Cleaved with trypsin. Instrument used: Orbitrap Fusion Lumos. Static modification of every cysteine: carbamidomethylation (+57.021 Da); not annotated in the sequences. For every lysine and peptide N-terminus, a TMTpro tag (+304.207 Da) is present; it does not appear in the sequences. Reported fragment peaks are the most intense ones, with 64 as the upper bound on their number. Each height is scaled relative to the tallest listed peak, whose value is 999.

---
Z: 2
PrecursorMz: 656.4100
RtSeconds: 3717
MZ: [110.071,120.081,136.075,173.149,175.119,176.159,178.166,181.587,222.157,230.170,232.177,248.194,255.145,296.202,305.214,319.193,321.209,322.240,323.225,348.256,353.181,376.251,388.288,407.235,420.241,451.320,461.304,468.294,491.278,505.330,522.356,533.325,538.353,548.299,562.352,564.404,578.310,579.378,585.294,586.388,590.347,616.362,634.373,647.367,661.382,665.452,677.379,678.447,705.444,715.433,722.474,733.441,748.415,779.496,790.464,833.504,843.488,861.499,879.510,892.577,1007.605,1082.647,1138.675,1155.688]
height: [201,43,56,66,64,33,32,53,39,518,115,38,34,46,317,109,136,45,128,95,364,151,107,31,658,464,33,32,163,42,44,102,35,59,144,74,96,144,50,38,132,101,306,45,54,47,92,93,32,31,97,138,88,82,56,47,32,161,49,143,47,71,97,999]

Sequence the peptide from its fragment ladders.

In neutral form, the 2+ precursor at m/z 656.4100 has a mass of 1310.805 Da.

The y-ion series, read from the C-terminus, with a start of 19.018 (water plus a proton):
y1 451.320: +432.302 = K(+304.21)
y2 564.404: +113.084 = L/I
y3 665.452: +101.048 = T
y4 722.474: +57.022 = G
y6 892.577: +170.103 = tentatively A + V, or G + L/I, order unknown
From the last y ion up to MH+: 419.24 = D with the terminal +304.21

Starting from a proton (1.007), the b series reads from the N-terminus:
b1 420.241: +419.234 = D with the terminal +304.21
b2 491.278: +71.037 = A
b3 590.347: +99.069 = V
b4 647.367: +57.020 = G
b5 748.415: +101.048 = T
b6 861.499: +113.084 = L/I
Remainder from the last b ion to MH+ minus water: 432.30 = K(+304.21)

The peptide comes out as DAVGTLK, calculated mass 1310.805 Da. Caveat: nothing in these steps tells L from I.

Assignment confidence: 0.99
Explained peaks: y(1) 451.320, y(2) 564.404, y(3) 665.452, y(4) 722.474, y(6) 892.577, b(1) 420.241, b(2) 491.278, b(3) 590.347, b(4) 647.367, b(5) 748.415, b(6) 861.499, y(4)-17 705.444, b(6)-18 843.488, a(3) 562.352, a(6) 833.504, cleaved tag 305.214